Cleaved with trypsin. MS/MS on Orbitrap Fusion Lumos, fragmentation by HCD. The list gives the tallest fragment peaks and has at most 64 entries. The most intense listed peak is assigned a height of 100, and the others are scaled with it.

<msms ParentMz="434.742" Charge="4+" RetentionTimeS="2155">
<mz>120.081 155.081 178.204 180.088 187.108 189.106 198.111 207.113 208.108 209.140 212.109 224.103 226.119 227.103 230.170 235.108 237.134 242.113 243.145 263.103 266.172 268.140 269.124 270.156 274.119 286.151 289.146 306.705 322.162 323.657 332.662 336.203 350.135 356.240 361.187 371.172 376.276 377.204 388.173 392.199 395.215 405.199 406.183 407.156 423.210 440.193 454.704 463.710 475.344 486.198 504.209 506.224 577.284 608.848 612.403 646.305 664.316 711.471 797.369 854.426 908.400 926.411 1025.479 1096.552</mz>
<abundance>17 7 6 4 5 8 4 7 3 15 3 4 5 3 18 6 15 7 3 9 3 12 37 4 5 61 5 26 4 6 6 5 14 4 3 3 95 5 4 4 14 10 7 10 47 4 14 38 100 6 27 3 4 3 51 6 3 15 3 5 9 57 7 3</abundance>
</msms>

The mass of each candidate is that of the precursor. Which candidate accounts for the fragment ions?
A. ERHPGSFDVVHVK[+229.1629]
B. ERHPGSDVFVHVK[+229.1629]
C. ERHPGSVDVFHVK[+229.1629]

A

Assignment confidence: secure, 99%
Assignments: imm F (120.081), internal PG (155.081), internal SF-CO (207.113), internal VH-CO (209.140), b3++ (212.109), internal PGS-H2O (224.103), intact tag (230.170), internal SF (235.108), internal VH (237.134), internal PGS (242.113), internal FD (263.103), b2-H2O (268.140), b2-NH3 (269.124), b2 (286.151), b5++ (289.146), y3++ (306.705), b6-H2O++ (323.657), b6++ (332.662), internal VVH (336.203), internal SFD (350.135), y4++ (356.240), y1 (376.276), a3 (395.215), b3-H2O (405.199), b3-NH3 (406.183), internal GSFD (407.156), b3 (423.210), b8-H2O++ (454.704), b8++ (463.710), y2 (475.344), internal PGSFD (504.209), b5 (577.284), y9++ (608.848), y3 (612.403), b6-H2O (646.305), b6 (664.316), y4 (711.471), b8-H2O (908.400), b8 (926.411), b9 (1025.479)